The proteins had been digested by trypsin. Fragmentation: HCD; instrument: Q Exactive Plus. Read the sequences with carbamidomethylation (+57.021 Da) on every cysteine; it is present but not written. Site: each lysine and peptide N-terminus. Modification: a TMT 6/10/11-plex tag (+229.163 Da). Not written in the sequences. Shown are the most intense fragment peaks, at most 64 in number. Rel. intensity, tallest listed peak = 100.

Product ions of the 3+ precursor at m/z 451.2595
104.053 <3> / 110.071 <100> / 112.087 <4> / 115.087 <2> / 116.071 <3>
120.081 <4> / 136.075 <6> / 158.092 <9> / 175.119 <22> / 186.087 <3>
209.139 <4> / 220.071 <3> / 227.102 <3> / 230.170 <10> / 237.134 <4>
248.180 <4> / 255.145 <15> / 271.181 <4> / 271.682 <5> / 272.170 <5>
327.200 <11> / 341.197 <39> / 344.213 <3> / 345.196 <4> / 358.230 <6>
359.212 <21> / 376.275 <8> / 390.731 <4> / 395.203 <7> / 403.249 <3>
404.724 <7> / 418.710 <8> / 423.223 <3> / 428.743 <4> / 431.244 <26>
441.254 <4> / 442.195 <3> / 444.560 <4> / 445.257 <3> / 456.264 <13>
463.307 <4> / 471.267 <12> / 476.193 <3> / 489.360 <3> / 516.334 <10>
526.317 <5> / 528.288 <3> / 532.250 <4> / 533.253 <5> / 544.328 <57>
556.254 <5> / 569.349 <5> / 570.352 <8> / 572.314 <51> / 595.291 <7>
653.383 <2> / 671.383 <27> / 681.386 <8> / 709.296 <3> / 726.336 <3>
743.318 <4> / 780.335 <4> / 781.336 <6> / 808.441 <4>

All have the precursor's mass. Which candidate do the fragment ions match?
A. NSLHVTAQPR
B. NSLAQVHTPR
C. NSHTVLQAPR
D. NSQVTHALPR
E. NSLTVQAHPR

A: NSLHVTAQPR. Matched b and y fragment ions: 14 for A, 7 for B, 6 for C, 4 for D and 7 for E.

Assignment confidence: 99%
Peak assignments: 110.071 is imm(H) | 112.087 is imm(R-NH3) | 158.092 is y1-NH3 | 175.119 is y1 | 209.139 is internal HV-CO | 230.170 is whole tag | 237.134 is internal HV | 255.145 is y2-NH3 | 272.170 is y2 | 341.197 is b4²⁺ | 344.213 is b1 | 390.731 is b5²⁺ | 403.249 is a2 | 404.724 is y7²⁺ | 431.244 is b2 | 441.254 is b6²⁺ | 445.257 is precursor-H2O³⁺ | 471.267 is y4 | 516.334 is a3 | 526.317 is b3-H2O | 544.328 is b3 | 572.314 is y5 | 671.383 is y6 | 681.386 is b4 | 808.441 is y7